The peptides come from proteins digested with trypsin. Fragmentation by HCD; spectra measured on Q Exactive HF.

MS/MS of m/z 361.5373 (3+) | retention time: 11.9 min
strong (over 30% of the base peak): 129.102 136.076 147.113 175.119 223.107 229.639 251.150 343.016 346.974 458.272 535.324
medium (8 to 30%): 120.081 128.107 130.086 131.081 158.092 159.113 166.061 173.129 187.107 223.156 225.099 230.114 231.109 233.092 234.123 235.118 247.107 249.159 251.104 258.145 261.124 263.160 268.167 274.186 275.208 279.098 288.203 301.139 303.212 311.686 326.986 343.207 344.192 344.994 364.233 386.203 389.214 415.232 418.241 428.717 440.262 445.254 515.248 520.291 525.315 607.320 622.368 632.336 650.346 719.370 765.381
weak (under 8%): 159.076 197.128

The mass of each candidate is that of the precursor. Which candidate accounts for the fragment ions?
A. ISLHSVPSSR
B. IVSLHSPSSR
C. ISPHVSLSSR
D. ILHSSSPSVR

Final answer: D, ILHSSSPSVR. For the b and y ions, the match counts are 2 for A, 1 for B, 1 for C and 8 for D.

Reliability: 99%
Peak annotations: {"175.119": "y1", "274.186": "y2", "458.272": "y4", "229.639": "y4++", "632.336": "y6", "719.370": "y7", "428.717": "y8++", "364.233": "b3", "158.092": "y1-NH3", "343.207": "y3-H2O", "344.192": "y3-NH3", "440.262": "y4-H2O", "520.291": "b5-H2O", "607.320": "b6-H2O"}